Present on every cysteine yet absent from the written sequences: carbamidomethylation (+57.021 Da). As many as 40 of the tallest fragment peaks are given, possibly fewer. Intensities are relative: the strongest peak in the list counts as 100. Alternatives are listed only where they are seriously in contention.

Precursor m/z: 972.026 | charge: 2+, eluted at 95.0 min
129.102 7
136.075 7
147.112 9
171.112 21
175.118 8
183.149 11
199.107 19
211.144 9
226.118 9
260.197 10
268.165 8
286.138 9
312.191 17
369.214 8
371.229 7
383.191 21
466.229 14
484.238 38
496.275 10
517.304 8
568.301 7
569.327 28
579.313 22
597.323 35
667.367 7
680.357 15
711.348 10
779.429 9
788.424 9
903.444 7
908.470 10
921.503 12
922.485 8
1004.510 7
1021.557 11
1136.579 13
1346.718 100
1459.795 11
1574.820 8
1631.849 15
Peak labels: 147.11 is y1; 260.20 is y2; 680.36 is y5; 779.43 is y6; 908.47 is y7; 1021.56 is y8; 1136.58 is y9; 1346.72 is y11; 1459.80 is y12; 1574.82 is y13; 1631.85 is y14; 921.50 is y16^2+; 199.11 is b2; 312.19 is b3; 369.21 is b4; 484.24 is b5; 597.32 is b6; 922.49 is b9; 129.10 is y1-H2O; 371.23 is y3-H2O; 466.23 is b5-H2O; 579.31 is b6-H2O; 171.11 is a2; 569.33 is a6; 183.15 is PL-CO internal; 211.14 is PL internal; 268.17 is PLG internal; 286.14 is LGD internal; 383.19 is PLGD internal; 496.28 is PLGDL internal; 667.37 is PIDLEV internal; 136.08 is imm Y
Shortlist:
- TPLGDLPIDLEVYQELK (prob. 99%)
Formula: C89H143N19O29; Intensity explained: 89%; Bonds covered: 13 of 16; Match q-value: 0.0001; From protein: Protein MEMO1 (Mp_1g23300, A0AAF6ATE8); Order not fixed by the main ion series: P7-I8, Y13-E15

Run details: organism=Marchantia polymorpha. The sample: run type: fraction series; material: thallus with rhizoids; pooled conditions: Tak-1, Tak-2, Mpfer-1, Mpmri-1; extract: strong cation exchange fractionation; fraction: SCX fraction 7. Protease: trypsin. Fragmentation: HCD; instrument: Q Exactive Plus.